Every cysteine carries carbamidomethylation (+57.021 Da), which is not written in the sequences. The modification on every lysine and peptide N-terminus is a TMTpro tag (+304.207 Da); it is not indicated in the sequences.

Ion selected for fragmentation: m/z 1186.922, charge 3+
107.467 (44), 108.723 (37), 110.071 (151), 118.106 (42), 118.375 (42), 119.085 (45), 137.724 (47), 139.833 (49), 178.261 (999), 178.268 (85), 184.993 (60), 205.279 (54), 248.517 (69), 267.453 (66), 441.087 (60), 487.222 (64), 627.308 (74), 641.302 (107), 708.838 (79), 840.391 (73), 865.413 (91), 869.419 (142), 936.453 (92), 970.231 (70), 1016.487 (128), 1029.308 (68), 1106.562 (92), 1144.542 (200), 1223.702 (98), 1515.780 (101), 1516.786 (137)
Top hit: FCQEFQHYPAM(+15.99)GGVAPQALAVAASGPGSSFR - 0.90
Molecular formula: C152[13C]7H237N41[15N]2O46S2 | Calculated monoisotopic mass: 3557.7145 Da | Intensity explained: 36% | Bonds covered: 8 of 30 | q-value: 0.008 | Precursor neutral mass: 3557.744 Da | Order not fixed by the main ion series: F1-E4, Y8-A15, P16-L19, A20-V21, A23-R31
Peaks accounted for: 110.07 -> imm. H, 641.30 -> b7 2+, 865.41 -> y9, 869.42 -> b4, 936.45 -> y10, 1016.49 -> b5, 1106.56 -> y12, 1144.54 -> b6, 1515.78 -> y16, 1516.79 -> y16 13C

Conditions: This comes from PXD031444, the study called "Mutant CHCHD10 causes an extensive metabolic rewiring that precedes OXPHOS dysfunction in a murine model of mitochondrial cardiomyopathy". Source species: Mus musculus. The protein sample was treated with trypsin for digestion. The spectra come from Orbitrap Fusion Lumos, and fragmentation was by HCD.